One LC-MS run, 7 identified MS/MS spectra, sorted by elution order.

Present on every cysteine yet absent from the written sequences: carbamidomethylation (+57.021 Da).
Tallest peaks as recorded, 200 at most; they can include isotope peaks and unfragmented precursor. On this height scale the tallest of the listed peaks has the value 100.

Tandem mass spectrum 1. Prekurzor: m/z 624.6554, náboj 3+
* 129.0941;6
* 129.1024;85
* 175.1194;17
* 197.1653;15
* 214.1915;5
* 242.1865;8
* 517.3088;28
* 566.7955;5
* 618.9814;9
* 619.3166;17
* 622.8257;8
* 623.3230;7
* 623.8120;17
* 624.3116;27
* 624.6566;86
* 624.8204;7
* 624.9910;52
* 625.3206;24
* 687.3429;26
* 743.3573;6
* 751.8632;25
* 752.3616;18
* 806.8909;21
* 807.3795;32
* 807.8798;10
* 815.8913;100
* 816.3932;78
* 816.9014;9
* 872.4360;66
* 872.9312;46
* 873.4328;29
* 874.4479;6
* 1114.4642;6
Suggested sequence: KIQEETNRPGSDGTALR
Estimated probability: 0.90
Modifications: none
Theoretical neutral mass: 1870.9497 Da
Backbone bonds with an ion: 7 of 16
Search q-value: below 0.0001
Species: Caulobacter vibrioides
Labelled peaks: 175.1194 (y1), 214.1915 (a2), 242.1865 (b2), 517.3088 (y5), 618.9814 (parent-NH3^3), 619.3166 (parent-NH3^3+i), 622.8257 (y12^2), 623.3230 (y12^2+i), 624.6566 (parent^3), 624.9910 (parent^3+i), 625.3206 (parent^3+2i), 687.3429 (y13^2), 743.3573 (y14-NH3^2), 751.8632 (y14^2), 752.3616 (y14^2+i), 806.8909 (y15-H2O^2), 807.3795 (y15-NH3^2), 807.8798 (y15-NH3^2+i), 815.8913 (y15^2), 816.3932 (y15^2+i), 816.9014 (y15^2+2i), 872.4360 (y16^2), 872.9312 (y16^2+i), 873.4328 (y16^2+2i)

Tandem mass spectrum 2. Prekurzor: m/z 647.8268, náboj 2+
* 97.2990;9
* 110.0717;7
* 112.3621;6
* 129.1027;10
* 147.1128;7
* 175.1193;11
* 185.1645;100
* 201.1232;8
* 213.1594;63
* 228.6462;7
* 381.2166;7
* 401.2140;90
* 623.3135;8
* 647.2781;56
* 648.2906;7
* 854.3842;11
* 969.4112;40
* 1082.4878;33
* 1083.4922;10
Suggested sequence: IVIDCANGAAYK
Estimated probability: 0.99
Modifications: only the fixed ones
Theoretical neutral mass: 1293.6387 Da
Backbone bonds with an ion: 6 of 11
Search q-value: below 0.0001
Species: Caulobacter vibrioides
Labelled peaks: 129.1027 (y1-H2O), 147.1128 (y1), 185.1645 (a2), 213.1594 (b2), 381.2166 (y3), 623.3135 (y6), 854.3842 (y8), 969.4112 (y9), 1082.4878 (y10), 1083.4922 (y10+i)

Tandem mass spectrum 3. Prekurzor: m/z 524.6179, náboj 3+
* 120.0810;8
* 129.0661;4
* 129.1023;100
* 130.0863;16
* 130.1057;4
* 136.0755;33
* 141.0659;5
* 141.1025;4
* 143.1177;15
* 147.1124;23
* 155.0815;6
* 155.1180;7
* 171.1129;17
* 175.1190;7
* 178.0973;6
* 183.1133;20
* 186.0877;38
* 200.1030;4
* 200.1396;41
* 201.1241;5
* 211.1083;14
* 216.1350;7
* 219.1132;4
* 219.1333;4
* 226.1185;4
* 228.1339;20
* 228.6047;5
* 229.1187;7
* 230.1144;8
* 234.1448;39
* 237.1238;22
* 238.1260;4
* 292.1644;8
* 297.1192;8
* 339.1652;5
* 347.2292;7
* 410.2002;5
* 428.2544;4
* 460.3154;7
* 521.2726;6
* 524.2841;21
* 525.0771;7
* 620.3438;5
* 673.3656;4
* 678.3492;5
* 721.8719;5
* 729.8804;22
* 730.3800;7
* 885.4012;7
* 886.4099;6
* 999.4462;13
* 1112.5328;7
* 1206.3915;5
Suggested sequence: LNEQIRDAGDILSK
Estimated probability: 0.90
Modifications: none
Theoretical neutral mass: 1570.8315 Da
Backbone bonds with an ion: 6 of 13
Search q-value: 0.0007
Species: Caulobacter vibrioides
Labelled peaks: 129.1023 (y1-H2O), 130.0863 (y1-NH3), 130.1057 (y1-H2O+i), 147.1124 (y1), 200.1396 (a2), 211.1083 (b2-NH3), 216.1350 (y2-H2O), 228.1339 (b2), 234.1448 (y2), 339.1652 (b3-H2O), 347.2292 (y3), 460.3154 (y4), 729.8804 (y13^2), 730.3800 (y13^2+i), 1112.5328 (b10)

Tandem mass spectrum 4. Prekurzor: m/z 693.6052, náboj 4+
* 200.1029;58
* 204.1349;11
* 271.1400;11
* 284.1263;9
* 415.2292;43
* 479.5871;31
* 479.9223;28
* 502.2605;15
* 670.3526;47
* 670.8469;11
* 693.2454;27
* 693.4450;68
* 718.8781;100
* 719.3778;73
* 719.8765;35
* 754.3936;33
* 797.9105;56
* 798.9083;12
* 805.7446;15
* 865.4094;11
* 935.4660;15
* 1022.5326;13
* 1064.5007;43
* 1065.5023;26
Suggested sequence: AQASPHTIEELSAPPVDRDAALSPNGK
Estimated probability: 0.90
Modifications: none
Theoretical neutral mass: 2770.3886 Da
Backbone bonds with an ion: 11 of 26
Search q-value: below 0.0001
Species: Caulobacter vibrioides
Labelled peaks: 200.1029 (b2), 204.1349 (y2), 271.1400 (b3), 415.2292 (y4), 479.5871 (y14^3), 479.9223 (y14^3+i), 502.2605 (y5), 670.3526 (y13^2), 718.8781 (y14^2), 719.3778 (y14^2+i), 719.8765 (y14^2+2i), 754.3936 (y15^2), 797.9105 (y16^2), 935.4660 (b9), 1064.5007 (b10), 1065.5023 (b10+i)

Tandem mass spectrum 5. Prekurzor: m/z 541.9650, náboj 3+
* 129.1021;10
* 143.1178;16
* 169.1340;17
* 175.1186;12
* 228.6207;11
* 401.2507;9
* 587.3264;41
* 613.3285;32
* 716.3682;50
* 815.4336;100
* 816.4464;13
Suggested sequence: ASGLGLNPVVEGQNLR
Estimated probability: 0.90
Modifications: none
Theoretical neutral mass: 1622.8740 Da
Backbone bonds with an ion: 5 of 15
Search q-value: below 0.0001
Species: Caulobacter vibrioides
Labelled peaks: 175.1186 (y1), 587.3264 (y5), 613.3285 (b7), 716.3682 (y6), 815.4336 (y7)

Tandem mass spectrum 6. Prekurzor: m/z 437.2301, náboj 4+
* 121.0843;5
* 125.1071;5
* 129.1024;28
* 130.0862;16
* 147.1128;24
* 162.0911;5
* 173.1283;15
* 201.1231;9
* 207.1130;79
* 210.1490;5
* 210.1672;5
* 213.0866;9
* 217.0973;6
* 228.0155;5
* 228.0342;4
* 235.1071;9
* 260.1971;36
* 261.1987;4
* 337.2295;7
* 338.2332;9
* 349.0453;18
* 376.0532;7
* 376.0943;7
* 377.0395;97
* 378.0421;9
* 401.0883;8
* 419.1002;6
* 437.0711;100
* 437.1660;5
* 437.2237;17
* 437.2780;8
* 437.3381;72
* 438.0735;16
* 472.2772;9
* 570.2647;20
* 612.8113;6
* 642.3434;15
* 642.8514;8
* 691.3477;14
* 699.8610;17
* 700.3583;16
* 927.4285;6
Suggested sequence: LSFDGNSLFRHPDIK
Estimated probability: 0.90
Modifications: none
Theoretical neutral mass: 1744.8897 Da
Backbone bonds with an ion: 6 of 14
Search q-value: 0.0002
Species: Caulobacter vibrioides
Labelled peaks: 129.1024 (y1-H2O), 130.0862 (y1-NH3), 147.1128 (y1), 173.1283 (a2), 201.1231 (b2), 260.1971 (y2), 261.1987 (y2+i), 472.2772 (y4), 642.3434 (y11^2), 691.3477 (y12-NH3^2), 699.8610 (y12^2), 700.3583 (y12^2+i)

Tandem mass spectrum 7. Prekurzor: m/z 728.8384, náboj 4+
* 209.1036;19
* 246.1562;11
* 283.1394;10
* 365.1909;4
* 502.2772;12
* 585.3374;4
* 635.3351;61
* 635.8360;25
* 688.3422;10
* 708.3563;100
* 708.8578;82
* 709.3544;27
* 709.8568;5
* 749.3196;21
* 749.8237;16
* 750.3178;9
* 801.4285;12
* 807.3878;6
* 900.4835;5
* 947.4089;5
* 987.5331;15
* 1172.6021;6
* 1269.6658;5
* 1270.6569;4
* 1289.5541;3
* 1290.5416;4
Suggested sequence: HAGVVDLDHEDGHDPRDFWEPLEAR
Estimated probability: 0.90
Modifications: none
Theoretical neutral mass: 2911.3274 Da
Backbone bonds with an ion: 6 of 24
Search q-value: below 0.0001
Species: Caulobacter vibrioides
Labelled peaks: 209.1036 (b2), 246.1562 (y2), 365.1909 (b4), 585.3374 (y5), 708.3563 (y11^2), 708.8578 (y11^2+i), 709.3544 (y11^2+2i), 709.8568 (y11^2+3i), 749.3196 (b14^2), 749.8237 (b14^2+i), 807.3878 (b8)

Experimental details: The sample analysed here came from Caulobacter vibrioides. Conditions of this sample: strain: NA1000 derivative; material: cells; extract: anti-FLAG co-immunoprecipitation after formaldehyde crosslinking. Cleavage enzyme: trypsin. Recorded with HCD fragmentation (instrument: Q Exactive Plus).